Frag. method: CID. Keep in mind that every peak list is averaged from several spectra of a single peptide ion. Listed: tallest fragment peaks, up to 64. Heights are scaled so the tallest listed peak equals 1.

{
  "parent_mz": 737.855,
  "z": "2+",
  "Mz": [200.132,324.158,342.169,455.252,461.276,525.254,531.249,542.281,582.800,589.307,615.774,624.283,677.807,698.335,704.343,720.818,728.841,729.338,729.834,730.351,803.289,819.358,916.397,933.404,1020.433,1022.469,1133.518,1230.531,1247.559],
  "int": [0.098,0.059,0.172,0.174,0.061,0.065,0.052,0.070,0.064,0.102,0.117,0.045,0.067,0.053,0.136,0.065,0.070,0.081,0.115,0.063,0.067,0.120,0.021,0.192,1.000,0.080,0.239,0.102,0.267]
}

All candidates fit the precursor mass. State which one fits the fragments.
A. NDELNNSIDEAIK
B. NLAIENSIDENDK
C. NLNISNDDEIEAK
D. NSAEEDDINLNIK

(C)
Totals of matched b and y ions: 0 for A, 2 for B, 11 for C and 0 for D.

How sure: high, 99%
Fragment annotation:
1020.433 y9
1247.559 y11
1133.518 y10
933.404 y8
455.252 b4
342.169 b3
704.343 y6
819.358 y7
615.774 y11-NH3++
729.834 prec-NH3++ 13C
589.307 y5
1230.531 y11-NH3
200.132 a2
729.338 prec-NH3++
728.841 prec-H2O++
542.281 b5
525.254 b5-NH3
324.158 b3-H2O
624.283 y11++
916.397 y8-NH3